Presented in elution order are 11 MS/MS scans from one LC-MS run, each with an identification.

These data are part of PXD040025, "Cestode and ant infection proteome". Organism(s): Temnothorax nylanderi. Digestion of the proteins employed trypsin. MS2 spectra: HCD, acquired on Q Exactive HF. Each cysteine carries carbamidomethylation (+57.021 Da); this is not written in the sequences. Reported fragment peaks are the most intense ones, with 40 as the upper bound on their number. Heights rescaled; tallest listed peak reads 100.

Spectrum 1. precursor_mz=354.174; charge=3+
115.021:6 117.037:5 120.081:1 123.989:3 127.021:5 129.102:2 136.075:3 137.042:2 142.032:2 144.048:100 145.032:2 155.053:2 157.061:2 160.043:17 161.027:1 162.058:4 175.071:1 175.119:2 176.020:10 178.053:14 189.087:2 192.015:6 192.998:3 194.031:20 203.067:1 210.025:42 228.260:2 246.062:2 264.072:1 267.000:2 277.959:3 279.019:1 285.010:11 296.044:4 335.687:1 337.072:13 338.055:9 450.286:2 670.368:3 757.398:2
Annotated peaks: 175.12 = y1 +R; 450.29 = y3 +FK; 670.37 = y5 +GY; 335.69 = y5²⁺; 757.40 = y6 +S; 203.07 = b2 +SD; 175.07 = a2; 120.08 = F immonium; 136.08 = Y immonium
Best hit: SDTSGYFKR [strong]
Modified residues: none; Chemical formula: C46H69N13O16; Observed mass: 1059.500 Da

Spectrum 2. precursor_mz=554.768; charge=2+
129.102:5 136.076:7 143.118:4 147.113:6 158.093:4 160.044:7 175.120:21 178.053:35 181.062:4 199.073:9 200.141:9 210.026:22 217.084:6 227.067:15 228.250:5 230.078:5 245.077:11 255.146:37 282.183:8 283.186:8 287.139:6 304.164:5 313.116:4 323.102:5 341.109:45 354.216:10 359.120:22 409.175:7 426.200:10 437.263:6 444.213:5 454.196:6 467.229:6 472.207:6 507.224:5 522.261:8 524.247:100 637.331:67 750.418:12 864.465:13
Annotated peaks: 175.12 = y1 +R; 304.16 = y2 +E; 467.23 = y3 +Y; 524.25 = y4 +G; 637.33 = y5 +I; 750.42 = y6 +L; 864.47 = y7 +N; 245.08 = b2 +ED; 359.12 = b3 +N; 472.21 = b4 +L; 158.09 = y1-NH3; 287.14 = y2-NH3; 507.22 = y4-NH3; 227.07 = b2-H2O; 341.11 = b3-H2O; 454.20 = b4-H2O; 217.08 = a2; 444.21 = a4; 230.08 = int(DN); 136.08 = Y immonium
Best hit: EDNLIGYER [very strong]
Modified residues: none; Chemical formula: C47H73N13O18; Observed mass: 1107.521 Da

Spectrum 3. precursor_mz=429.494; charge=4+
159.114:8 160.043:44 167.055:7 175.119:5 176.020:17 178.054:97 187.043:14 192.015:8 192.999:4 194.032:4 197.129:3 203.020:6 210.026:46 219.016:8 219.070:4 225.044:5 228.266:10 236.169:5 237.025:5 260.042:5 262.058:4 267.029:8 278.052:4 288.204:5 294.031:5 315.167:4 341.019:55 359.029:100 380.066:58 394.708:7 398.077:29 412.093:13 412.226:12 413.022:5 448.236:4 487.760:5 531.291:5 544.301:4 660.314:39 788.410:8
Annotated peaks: 175.12 = y1 +R; 288.20 = y2 +I; 448.24 = y3 +C; 660.31 = y5 +PD; 788.41 = y6 +K; 394.71 = y6²⁺; 487.76 = y8²⁺ +SV; 544.30 = y9²⁺ +L
Best hit: LKGTVELSVKPDCIR [strong]
Modified residues: only the fixed ones; Chemical formula: C74H131N21O23S; Observed mass: 1713.947 Da

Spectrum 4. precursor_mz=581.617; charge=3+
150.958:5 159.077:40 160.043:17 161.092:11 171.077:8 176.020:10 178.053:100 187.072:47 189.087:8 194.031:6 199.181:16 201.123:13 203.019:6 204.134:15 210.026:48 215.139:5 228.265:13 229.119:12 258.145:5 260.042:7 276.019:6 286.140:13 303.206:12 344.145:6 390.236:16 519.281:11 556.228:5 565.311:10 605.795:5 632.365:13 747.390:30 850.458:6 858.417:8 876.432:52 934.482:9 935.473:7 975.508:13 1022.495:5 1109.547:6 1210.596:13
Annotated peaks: 565.31 = y4; 850.46 = y6 +WV; 1022.50 = y8 +GD; 1109.55 = y9 +S; 1210.60 = y10 +T; 605.80 = y10²⁺; 189.09 = b2 +ST; 171.08 = b2-H2O; 161.09 = a2
Best hit: STSGTVTSGDWVFDRK [strong]
Modified residues: none; Chemical formula: C75H115N21O27; Observed mass: 1741.829 Da
Likely also present: DAVEDLESVGK, charge 2, m/z 581.29; its peaks: 187.07 = b2; 204.13 = y2; 286.14 = b3; 303.21 = y3; 390.24 = y4; 519.28 = y5; 632.37 = y6; 747.39 = y7; 876.43 = y8; 975.51 = y9

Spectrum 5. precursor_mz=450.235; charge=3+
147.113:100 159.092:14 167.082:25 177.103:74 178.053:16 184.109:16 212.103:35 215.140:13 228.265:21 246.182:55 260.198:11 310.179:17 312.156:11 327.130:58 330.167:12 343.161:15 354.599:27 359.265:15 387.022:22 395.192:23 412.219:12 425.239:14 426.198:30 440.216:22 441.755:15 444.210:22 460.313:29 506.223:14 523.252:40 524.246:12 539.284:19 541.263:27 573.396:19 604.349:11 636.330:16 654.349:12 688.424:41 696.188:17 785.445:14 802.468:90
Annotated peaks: 147.11 = y1 +K; 260.20 = y2 +L; 604.35 = y5 +ACI; 159.09 = W immonium
Best hit: KNGCWVACILK [strong]
Modified residues: only the fixed ones; Chemical formula: C59H97N17O15S2; Observed mass: 1347.683 Da

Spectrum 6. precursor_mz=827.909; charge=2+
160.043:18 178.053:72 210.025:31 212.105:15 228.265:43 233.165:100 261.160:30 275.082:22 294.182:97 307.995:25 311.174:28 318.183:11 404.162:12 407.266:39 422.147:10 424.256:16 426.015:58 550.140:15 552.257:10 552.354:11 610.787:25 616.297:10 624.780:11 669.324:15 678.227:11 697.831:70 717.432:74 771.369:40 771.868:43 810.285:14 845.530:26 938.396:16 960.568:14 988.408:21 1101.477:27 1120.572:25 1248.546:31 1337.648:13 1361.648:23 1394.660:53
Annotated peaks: 294.18 = y2 +FK; 407.27 = y3 +L; 717.43 = y6 +PNV; 845.53 = y7 +K; 960.57 = y8 +D; 1120.57 = y9 +C; 1337.65 = y11 +GC; 669.32 = y11²⁺; 1394.66 = y12 +G; 697.83 = y12²⁺; 771.37 = y13²⁺ +F; 261.16 = b2 +LF; 318.18 = b3 +G; 810.29 = b7; 938.40 = b8 +K; 1248.55 = b11 +PNV; 624.78 = b11²⁺; 1361.65 = b12 +L; 233.17 = a2; 212.11 = int(PN); 275.08 = int(GGC); 311.17 = int(PNV); 404.16 = int(CDK); 424.26 = int(PNVL); 771.87 = y13²⁺ iso1
Best hit: LFGGCCDKPNVLFK [very strong]
Modified residues: only the fixed ones; Chemical formula: C74H115N19O20S2; Observed mass: 1653.803 Da

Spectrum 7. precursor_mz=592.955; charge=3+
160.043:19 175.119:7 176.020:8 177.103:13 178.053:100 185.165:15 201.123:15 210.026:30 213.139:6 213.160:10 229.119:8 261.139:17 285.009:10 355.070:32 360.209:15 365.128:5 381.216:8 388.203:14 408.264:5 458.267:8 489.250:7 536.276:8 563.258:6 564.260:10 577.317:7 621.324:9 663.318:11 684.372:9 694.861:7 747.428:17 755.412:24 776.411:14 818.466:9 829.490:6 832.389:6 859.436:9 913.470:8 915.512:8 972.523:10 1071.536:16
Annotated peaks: 175.12 = y1 +R; 564.26 = y4 +TCQ; 663.32 = y5 +V; 776.41 = y6 +L; 913.47 = y7 +H; 1071.54 = y9 +GT; 536.28 = y9²⁺; 621.32 = y11²⁺ +GI; 694.86 = y12²⁺ +F; 832.39 = y14²⁺ +DC; 229.12 = b2 +ID; 201.12 = a2; 365.13 = int(CFG)
Best hit: IDCFGIGTHLVTCQR [very strong]
Modified residues: only the fixed ones; Chemical formula: C75H121N23O23S2; Observed mass: 1775.843 Da

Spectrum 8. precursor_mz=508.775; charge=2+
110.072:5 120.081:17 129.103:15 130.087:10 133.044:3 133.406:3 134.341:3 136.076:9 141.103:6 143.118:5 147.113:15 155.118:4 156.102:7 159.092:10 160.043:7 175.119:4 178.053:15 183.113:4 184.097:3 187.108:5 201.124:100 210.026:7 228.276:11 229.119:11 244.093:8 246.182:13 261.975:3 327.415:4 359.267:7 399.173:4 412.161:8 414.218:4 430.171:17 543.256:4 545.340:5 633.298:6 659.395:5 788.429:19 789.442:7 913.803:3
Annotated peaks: 147.11 = y1 +K; 246.18 = y2 +V; 359.27 = y3 +I; 545.34 = y4 +W; 659.40 = y5 +N; 788.43 = y6 +E; 229.12 = b2 +DI; 129.10 = y1-H2O; 130.09 = y1-NH3; 201.12 = a2; 244.09 = int(EN); 412.16 = int(ENW-H2O); 414.22 = int(NWI); 430.17 = int(ENW); 543.26 = int(IENW); 159.09 = W immonium
Best hit: DIENWIVK [very strong]
Modified residues: none; Chemical formula: C47H73N11O14; Observed mass: 1015.535 Da

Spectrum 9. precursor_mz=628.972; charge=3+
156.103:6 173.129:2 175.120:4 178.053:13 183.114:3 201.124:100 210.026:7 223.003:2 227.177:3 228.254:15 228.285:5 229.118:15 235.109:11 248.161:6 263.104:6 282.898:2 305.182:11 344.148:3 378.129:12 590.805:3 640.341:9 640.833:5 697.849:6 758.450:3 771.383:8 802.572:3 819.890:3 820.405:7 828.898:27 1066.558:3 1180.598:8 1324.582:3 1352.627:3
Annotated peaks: 248.16 = y2 +TK; 305.18 = y3 +G; 1066.56 = y9; 1180.60 = y10 +N; 590.81 = y10²⁺; 640.34 = y11²⁺ +V; 697.85 = y12²⁺ +D; 771.38 = y13²⁺ +F; 828.90 = y14²⁺ +D; 229.12 = b2 +DI; 344.15 = b3 +D; 819.89 = y14-H2O²⁺; 201.12 = a2; 235.11 = int(DF-CO); 263.10 = int(DF); 378.13 = int(DFD)
Best hit: DIDFDVNEFRETVGTK [very strong]
Modified residues: none; Chemical formula: C82H125N21O30; Observed mass: 1883.894 Da

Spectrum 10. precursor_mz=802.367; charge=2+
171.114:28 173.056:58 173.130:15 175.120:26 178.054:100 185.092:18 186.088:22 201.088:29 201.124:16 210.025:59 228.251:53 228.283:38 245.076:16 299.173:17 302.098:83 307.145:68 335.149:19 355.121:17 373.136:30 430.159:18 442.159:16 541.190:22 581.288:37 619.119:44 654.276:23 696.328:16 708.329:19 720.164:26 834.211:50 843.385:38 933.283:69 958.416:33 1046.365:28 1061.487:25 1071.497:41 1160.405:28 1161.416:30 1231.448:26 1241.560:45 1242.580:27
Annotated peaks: 175.12 = y1 +R; 335.15 = y2 +C; 581.29 = y4 +FV; 843.39 = y6 +FD; 958.42 = y7 +D; 1071.50 = y8 +L; 171.11 = b2 +AV; 299.17 = b3 +Q; 1241.56 = y10-CH4SO
Best hit: AVQSM[Oxidation]LDFDFVCR [very strong]
Modified residues: oxidation on M5; Chemical formula: C69H106N18O22S2; Observed mass: 1602.719 Da

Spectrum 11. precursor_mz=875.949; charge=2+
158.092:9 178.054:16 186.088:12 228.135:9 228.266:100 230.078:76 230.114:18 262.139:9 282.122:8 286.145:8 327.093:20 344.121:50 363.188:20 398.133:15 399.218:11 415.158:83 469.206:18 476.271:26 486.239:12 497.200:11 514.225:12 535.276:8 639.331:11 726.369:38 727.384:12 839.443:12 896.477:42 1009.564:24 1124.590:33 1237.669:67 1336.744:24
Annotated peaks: 262.14 = y2 +DK; 363.19 = y3 +T; 476.27 = y4 +L; 639.33 = y5 +Y; 726.37 = y6 +S; 839.44 = y7 +I; 896.48 = y8 +G; 1009.56 = y9 +L; 1124.59 = y10 +D; 1237.67 = y11 +I; 1336.74 = y12 +V; 230.08 = b2 +DN; 344.12 = b3 +N; 415.16 = b4 +A; 514.23 = b5 +V; 327.09 = b3-NH3; 398.13 = b4-NH3; 497.20 = b5-NH3; 158.09 = int(NA-CO); 186.09 = int(NA)
Best hit: DNNAVIDLGISYLTDK [very strong]
Modified residues: none; Chemical formula: C76H123N19O28; Observed mass: 1749.883 Da